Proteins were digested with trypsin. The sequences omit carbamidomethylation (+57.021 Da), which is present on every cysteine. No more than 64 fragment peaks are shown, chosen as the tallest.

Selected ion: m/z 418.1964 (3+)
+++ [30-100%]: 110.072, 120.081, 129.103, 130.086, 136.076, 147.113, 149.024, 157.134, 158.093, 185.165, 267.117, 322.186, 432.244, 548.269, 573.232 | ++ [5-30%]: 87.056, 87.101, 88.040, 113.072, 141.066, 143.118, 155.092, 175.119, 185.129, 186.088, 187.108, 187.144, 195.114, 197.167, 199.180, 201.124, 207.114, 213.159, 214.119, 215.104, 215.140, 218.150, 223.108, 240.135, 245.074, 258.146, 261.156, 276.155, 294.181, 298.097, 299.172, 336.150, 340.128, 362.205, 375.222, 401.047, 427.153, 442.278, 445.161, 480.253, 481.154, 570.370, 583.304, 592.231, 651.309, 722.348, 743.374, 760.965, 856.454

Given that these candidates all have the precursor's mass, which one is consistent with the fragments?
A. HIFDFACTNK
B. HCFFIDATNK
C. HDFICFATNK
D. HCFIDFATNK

B fits best. b and y ions that find a matching peak: 3 for A, 7 for B, 3 for C and 5 for D.

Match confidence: 99%
Labelled peaks:
m/z 120.08: Imm-F
m/z 129.10: y1-H2O
m/z 147.11: y1
m/z 110.07: Imm-H
m/z 548.27: y5
m/z 130.09: y1-NH3
m/z 298.10: b2
m/z 445.16: b3
m/z 592.23: b4
m/z 261.16: y2
m/z 88.04: Imm-D
m/z 427.15: b3-H2O
m/z 87.06: Imm-N
m/z 362.21: y3